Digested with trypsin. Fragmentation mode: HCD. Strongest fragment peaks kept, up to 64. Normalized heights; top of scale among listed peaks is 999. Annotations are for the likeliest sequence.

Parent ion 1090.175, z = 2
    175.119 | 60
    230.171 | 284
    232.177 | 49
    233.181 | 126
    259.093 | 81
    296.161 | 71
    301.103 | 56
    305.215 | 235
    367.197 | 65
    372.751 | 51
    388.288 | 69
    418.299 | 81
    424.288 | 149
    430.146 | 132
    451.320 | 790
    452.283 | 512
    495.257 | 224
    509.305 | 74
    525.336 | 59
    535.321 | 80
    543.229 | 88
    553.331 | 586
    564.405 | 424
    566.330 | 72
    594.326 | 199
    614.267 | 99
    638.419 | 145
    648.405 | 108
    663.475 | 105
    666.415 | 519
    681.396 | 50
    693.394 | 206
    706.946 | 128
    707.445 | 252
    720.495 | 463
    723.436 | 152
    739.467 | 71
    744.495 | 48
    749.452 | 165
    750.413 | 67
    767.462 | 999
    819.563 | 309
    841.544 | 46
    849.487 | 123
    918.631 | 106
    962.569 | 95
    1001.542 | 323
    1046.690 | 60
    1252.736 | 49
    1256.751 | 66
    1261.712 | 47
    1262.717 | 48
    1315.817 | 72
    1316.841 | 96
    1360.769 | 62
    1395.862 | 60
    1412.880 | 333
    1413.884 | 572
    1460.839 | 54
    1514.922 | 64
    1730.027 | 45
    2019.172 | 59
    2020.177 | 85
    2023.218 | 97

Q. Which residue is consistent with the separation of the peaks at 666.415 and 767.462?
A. Taking the difference yields 101.047, in agreement with threonine (T), residue mass 101.048.

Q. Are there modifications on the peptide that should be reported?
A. Yes, specifically a TMTpro tag on the N-terminus and a TMTpro tag on K15.

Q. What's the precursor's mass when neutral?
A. The expression (m/z − 1.00728) × 2 evaluates to 2178.335 Da.

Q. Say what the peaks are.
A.
451.320,y1 +K(tmtpro)
564.405,y2 +L
663.475,y3 +V
720.495,y4 +G
819.563,y5 +V
918.631,y6 +V
1046.690,y7 +Q
1315.817,y10 +PTA
1412.880,y11 +P
706.946,y11²⁺
452.283,b1 +(tmtpro)-F
553.331,b2 +T
666.415,b3 +I
767.462,b4 +T
1261.712,b9
1360.769,b10 +V
1395.862,y11-NH3
535.321,b2-H2O
648.405,b3-H2O
749.452,b4-H2O
424.288,a1
525.336,a2
638.419,a3
739.467,a4
296.161,TPP internal
367.197,PPTA internal
495.257,PPTAQ internal
594.326,PPTAQV internal
305.215,intact tag
1262.717,b9 iso1
1413.884,y11 iso1

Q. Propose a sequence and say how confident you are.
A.
* (tmtpro)-FTITPPTAQVVGVLK(tmtpro) [99%]

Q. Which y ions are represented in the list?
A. y1, y2, y3, y4, y5, y6, y7, y10 and y11.

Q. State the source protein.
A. F-actin-capping protein subunit alpha-1 (CAPZA1, P52907, Homo sapiens), residues 179 to 193.